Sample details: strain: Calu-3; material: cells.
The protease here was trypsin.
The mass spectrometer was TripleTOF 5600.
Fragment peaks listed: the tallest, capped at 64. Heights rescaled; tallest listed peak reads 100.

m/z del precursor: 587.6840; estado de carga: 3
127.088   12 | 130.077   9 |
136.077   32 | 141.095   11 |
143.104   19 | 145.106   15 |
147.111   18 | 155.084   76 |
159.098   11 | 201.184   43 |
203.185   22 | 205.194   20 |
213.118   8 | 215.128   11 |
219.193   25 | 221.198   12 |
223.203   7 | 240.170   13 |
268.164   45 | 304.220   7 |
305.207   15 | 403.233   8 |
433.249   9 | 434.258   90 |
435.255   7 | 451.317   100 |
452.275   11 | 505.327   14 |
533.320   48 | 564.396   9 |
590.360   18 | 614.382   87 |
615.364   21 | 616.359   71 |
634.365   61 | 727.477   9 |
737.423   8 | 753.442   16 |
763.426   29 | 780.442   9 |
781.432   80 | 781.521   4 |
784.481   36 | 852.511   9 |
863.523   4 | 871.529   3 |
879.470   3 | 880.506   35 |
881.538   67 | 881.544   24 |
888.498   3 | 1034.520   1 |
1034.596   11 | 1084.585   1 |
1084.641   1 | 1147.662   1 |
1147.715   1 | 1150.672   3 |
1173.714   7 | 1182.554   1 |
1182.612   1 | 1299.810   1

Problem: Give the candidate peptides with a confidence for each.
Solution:
1. (+304.21)-EVTFVPGLYK(+304.21) (99%)

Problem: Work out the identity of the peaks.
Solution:
136.077	Y immonium
268.164	PGL internal
434.258	b1
451.317	y1
505.327	a2
533.320	b2
614.382	y2
616.359	b3-H2O
634.365	b3
727.477	y3
753.442	a4
763.426	b4-H2O
781.432	b4
784.481	y4
852.511	a5
880.506	b5
881.538	y5
1034.596	b7
1147.662	b8